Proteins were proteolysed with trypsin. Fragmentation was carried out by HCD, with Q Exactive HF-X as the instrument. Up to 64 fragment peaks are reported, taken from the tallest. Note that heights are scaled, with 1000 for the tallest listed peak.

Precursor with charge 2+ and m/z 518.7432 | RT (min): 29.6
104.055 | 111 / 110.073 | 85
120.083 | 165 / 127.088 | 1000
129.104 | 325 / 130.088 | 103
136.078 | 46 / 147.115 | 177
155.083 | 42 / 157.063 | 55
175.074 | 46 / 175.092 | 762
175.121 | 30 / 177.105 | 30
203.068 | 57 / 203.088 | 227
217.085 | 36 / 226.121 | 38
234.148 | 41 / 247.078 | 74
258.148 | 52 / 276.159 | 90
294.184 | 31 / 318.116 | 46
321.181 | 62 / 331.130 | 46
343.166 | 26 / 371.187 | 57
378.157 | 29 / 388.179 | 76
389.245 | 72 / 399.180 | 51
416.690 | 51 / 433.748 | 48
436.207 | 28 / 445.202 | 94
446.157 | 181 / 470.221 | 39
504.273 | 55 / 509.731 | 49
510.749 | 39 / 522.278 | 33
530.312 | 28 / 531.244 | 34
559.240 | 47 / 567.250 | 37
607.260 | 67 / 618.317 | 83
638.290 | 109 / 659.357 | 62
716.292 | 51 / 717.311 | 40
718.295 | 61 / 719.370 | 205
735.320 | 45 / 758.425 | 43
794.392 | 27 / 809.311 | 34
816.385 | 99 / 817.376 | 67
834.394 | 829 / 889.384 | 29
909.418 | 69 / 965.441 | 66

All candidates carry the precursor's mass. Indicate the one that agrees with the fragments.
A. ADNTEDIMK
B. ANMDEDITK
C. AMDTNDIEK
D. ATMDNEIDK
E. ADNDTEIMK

AMDTNDIEK, listed as C. Ion matches (b and y): 2 for A, 2 for B, 10 for C, 4 for D and 2 for E.

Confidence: 99%
Peaks accounted for:
147.115	y1
276.159	y2
389.245	y3
504.273	y4
618.317	y5
719.370	y6
834.394	y7
965.441	y8
203.088	b2
318.116	b3
129.104	y1-H2O
130.088	y1-NH3
258.148	y2-H2O
816.385	y7-H2O
817.376	y7-NH3
175.092	a2
509.731	precursor-H2O++
217.085	int. DT
247.078	int. MD
331.130	int. DTN
343.166	int. NDI
446.157	int. DTND
104.055	M immonium